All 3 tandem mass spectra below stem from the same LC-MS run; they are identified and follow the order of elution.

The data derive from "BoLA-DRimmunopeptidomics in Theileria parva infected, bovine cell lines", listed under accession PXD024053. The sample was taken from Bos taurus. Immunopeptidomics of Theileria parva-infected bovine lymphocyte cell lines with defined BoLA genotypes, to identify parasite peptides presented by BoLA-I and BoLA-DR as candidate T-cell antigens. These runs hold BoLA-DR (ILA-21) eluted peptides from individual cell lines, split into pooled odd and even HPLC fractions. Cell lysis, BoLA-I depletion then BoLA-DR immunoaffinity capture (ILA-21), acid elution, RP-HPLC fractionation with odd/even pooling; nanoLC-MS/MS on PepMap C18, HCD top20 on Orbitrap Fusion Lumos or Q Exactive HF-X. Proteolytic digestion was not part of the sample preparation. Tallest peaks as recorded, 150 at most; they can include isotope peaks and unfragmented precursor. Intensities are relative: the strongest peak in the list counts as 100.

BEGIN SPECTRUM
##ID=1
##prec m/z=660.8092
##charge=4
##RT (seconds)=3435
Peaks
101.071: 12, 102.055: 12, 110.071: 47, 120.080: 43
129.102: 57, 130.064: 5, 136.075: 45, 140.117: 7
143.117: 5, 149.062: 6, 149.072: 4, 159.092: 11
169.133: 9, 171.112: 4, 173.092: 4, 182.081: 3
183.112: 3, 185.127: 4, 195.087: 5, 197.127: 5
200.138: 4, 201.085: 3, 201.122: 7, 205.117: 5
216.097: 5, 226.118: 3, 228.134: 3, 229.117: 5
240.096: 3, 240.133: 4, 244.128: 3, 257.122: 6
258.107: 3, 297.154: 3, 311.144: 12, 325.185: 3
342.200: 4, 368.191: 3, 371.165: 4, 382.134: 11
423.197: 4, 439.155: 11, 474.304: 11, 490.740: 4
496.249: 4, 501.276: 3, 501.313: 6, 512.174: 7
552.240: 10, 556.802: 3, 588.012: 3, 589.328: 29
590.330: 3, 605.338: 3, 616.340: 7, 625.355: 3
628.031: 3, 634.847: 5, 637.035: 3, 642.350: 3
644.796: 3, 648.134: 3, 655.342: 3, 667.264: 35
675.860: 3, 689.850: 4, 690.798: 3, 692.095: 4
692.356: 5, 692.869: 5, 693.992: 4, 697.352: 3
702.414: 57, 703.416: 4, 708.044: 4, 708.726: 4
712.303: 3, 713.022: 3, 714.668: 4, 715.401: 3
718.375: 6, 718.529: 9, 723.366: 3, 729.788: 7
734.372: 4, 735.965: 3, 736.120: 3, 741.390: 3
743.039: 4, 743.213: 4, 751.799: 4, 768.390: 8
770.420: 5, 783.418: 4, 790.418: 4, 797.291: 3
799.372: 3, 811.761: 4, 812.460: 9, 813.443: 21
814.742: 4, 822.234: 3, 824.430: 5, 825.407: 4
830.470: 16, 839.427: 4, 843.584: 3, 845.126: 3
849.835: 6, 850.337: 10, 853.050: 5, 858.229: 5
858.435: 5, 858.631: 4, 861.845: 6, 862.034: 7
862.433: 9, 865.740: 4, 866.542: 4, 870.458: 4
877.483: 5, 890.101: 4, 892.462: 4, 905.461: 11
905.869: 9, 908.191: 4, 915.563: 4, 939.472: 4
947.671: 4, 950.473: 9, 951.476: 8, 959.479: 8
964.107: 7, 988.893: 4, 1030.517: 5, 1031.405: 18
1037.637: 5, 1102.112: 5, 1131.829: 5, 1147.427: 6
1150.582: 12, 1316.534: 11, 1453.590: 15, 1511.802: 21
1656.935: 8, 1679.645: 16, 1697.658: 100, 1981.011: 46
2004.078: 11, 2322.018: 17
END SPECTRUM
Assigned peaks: b16 (1697.658), y6 (702.414), immonium H (110.071), immonium Y (136.075), b6 (667.264), y5 (589.328), y7-NH3 (813.443), y7 (830.470), b16-H2O (1679.645), immonium Q (101.071), immonium E (102.055), y4 (474.304), b4 (439.155), b3 (382.134), b5 (552.240), b17^2+ (905.869), y7-H2O (812.460), y2 (205.117), y6 M+1 (703.416), internal-HGID (423.197), y5 M+1 (590.330), b13^2+ (690.798)
Rank 1: DEHGIDPTGTYHGDSDLQLDRISV
Probability correct: 0.90
Not ruled out: none
Calculated mass: 2639.2100 Da
Precursor mass error: -0.9 ppm
Explained intensity: 37%
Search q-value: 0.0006

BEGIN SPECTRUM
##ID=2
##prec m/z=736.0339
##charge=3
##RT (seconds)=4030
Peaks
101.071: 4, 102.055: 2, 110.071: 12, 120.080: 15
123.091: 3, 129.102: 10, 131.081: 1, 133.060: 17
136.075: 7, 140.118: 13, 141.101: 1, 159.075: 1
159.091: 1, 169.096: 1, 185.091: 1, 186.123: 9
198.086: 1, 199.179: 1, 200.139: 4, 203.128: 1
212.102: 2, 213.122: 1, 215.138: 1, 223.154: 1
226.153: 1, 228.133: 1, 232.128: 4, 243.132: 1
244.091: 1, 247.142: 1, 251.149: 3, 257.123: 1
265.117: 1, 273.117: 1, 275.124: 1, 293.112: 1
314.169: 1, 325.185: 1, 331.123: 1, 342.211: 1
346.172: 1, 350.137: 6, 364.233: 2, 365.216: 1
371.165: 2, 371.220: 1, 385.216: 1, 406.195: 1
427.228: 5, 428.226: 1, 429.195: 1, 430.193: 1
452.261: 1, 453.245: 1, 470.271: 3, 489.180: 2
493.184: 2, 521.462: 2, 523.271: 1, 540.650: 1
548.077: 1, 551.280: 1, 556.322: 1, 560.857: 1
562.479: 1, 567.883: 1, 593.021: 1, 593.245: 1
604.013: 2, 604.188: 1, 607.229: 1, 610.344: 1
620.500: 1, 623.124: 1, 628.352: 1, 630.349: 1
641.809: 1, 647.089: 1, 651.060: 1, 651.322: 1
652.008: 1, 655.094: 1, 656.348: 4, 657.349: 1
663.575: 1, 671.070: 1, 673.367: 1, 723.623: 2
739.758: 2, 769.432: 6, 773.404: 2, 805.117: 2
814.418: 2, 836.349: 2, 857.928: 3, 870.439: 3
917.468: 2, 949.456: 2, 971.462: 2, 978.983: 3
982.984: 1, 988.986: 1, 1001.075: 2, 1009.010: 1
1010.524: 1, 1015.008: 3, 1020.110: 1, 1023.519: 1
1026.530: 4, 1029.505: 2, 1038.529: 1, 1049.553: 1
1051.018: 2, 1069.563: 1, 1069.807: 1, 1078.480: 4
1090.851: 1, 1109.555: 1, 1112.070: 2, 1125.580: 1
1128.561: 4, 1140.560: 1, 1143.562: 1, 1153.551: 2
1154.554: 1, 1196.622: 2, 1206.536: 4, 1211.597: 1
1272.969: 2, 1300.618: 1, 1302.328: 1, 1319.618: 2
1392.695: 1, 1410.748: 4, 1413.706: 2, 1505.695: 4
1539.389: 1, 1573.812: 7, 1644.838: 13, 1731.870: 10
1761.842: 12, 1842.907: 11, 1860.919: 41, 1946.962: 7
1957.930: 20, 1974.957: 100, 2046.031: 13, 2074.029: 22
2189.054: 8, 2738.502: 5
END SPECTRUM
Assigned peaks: b16 (1974.957), b15 (1860.919), b17 (2074.029), b16-NH3 (1957.930), y1 (133.060), b13 (1644.838), a17 (2046.031), b15-H2O (1842.907), b14 (1731.870), a2 (186.123), immonium Y (136.075), b12 (1573.812), a16 (1946.962), b6 (769.432), b5 (656.348), b11 (1410.748), immonium Q (101.071), b8 (1026.530), y2 (232.128), b4 (470.271), b16-H2O^2+ (978.983), b14-NH3^2+ (857.928), b13-NH3^2+ (814.418), immonium E (102.055), internal-EI-CO (215.138), internal-KQWL (556.322), internal-SEN (331.123), a5 (628.352), immonium W (159.091), internal-AS-CO (131.081), b4-H2O (452.261), b3 (342.211), internal-AS (159.075), b3-NH3 (325.185), internal-QWL (428.226), internal-EN (244.091), b6^2+ (385.216), b4-NH3 (453.245), internal-EI (243.132), internal-SENV (430.193), b5 M+1 (657.349), y3 (346.172)
Rank 1: NVKQWLQEIDRYASENVN
Probability correct: 0.99
Not ruled out: none
Calculated mass: 2205.0814 Da
Precursor mass error: -0.7 ppm
Explained intensity: 59%
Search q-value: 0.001

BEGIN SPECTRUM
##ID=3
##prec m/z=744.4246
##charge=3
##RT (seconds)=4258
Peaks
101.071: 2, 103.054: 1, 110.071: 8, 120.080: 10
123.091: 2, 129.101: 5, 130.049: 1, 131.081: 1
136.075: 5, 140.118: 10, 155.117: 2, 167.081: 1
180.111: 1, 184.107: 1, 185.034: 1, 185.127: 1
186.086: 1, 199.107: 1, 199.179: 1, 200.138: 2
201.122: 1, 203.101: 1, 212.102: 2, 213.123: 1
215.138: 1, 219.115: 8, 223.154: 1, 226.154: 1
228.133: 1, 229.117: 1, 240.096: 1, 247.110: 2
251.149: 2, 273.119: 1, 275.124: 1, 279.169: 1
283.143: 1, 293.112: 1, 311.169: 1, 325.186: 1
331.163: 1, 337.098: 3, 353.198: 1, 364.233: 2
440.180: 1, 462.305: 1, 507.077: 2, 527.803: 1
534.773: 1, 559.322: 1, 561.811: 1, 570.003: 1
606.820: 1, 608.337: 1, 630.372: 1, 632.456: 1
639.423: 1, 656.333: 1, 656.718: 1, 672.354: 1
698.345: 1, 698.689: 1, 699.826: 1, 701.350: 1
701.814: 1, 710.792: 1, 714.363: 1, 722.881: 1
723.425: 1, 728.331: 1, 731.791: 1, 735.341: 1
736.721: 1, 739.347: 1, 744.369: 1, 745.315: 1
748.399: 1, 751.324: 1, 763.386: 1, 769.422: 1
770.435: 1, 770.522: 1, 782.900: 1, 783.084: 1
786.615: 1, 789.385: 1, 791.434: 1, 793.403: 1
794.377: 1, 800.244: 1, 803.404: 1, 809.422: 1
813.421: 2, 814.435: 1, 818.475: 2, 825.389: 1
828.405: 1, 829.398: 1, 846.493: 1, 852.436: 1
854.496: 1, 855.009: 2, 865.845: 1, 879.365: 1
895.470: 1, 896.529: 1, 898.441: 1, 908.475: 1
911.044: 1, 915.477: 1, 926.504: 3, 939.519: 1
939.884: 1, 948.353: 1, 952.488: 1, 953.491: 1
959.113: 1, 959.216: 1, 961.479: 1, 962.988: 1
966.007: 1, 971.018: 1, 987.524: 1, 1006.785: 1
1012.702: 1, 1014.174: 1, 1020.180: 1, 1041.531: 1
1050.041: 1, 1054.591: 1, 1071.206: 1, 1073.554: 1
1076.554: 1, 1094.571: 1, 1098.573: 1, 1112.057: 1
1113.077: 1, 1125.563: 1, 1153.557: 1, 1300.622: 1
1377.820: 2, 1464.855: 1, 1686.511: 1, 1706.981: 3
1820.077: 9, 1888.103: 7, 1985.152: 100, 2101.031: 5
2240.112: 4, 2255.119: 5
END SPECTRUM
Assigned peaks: y18 (1985.152), immonium F (120.080), a2 (219.115), y17 (1888.103), immonium Y (136.075), y8 (926.504), b2 (247.110), immonium Q (101.071), internal-VQ-CO (200.138), y12 (1377.820), y7 (813.421), y13 (1464.855), y9^2+ (527.803), internal-VQ (228.133), y9 (1054.591), internal-PPVQVS (608.337), internal-PVQ (325.186), y15^2+ (846.493), internal-AL (185.127), y2 (279.169)
Rank 1: M(ox)VPPVQVSPLIKLGRYSALF
Probability correct: 0.90
Not ruled out: none
Calculated mass: 2230.2548 Da
Precursor mass error: -1.3 ppm
Explained intensity: 49%
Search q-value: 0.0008